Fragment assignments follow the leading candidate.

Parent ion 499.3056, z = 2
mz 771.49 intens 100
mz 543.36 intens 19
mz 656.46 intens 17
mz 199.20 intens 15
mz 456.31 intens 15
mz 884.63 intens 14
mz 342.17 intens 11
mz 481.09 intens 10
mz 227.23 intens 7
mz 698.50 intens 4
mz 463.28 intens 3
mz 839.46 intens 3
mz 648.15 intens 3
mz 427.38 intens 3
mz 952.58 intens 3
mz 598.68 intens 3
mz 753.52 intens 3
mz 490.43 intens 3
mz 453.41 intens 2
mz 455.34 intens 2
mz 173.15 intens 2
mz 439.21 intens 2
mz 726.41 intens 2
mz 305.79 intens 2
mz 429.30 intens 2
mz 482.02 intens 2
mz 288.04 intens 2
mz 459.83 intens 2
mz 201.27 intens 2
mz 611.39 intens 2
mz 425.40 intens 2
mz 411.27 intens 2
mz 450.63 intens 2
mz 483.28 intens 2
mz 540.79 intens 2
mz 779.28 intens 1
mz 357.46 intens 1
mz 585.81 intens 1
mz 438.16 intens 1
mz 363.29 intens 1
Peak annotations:
456.31	y4
543.36	y5
656.46	y6
771.49	y7
884.63	y8
227.23	b2
342.17	b3
455.34	b4
753.52	y7-H2O
199.20	a2
427.38	a4
490.43	prec-H2O^2
Best candidate: LLDLSPIAR (very likely) or ILDISPIAR (long shot)
These differ only by I and L, which have the same mass.
Mods: none
Error: -0.1 ppm
Backbone bonds with an ion: 5 of 8
Measured neutral mass: 996.597 Da

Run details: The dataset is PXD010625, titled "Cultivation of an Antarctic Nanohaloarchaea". Recorded for this sample: run type: fraction series; organism: Candidatus Nanohaloarchaeum antarcticus with Halorubrum lacusprofundi (enrichment co-culture); material: cells (whole cell protein extract); extract: SDS-PAGE gel slice, in-gel trypsin digest; fraction: gel slice 175-315 kDa. Protease: trypsin. The data come from Orbitrap Fusion Lumos. Fragment masses are of low resolution, good to about 0.5 m/z.